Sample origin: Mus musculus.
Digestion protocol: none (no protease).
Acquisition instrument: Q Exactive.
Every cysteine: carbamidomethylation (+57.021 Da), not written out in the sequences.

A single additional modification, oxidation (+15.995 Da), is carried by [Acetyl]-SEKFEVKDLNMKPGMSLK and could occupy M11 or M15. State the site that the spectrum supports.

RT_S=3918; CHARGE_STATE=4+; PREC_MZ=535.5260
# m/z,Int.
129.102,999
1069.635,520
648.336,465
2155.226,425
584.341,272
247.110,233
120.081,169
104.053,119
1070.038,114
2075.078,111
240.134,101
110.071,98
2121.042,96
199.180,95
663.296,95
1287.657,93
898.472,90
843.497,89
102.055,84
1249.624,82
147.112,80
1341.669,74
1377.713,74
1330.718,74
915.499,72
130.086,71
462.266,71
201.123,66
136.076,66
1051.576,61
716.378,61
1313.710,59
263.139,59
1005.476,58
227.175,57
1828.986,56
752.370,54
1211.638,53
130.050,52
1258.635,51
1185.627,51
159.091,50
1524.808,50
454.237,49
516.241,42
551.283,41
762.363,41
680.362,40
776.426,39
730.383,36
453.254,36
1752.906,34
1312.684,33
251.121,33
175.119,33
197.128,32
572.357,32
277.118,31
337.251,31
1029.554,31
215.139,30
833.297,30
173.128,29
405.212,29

Assigned site M15: [Acetyl]-SEKFEVKDLNMKPGM[Oxidation]SLK. Take y6 at 648.336 and y7 at 776.426: this evidence fits M15 and not M11.

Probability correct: 99%
Labelled peaks:
  129.102 y1-H2O
  648.336 y6
  584.341 y6-CH4SO
  120.081 F immonium
  104.053 M immonium
  1070.038 parent++
  663.296 b5
  102.055 a1
  1249.624 y11
  147.112 y1
  1377.713 y12
  130.086 y1-NH3
  1313.710 y12-CH4SO
  1005.476 b8
  130.050 b1
  1185.627 y11-CH4SO
  454.237 y8++
  516.241 b4-H2O
  551.283 y5
  762.363 b6
  680.362 y12-H2O++
  776.426 y7
  730.383 y13-NH3++
  1752.906 y15
  405.212 internal EKF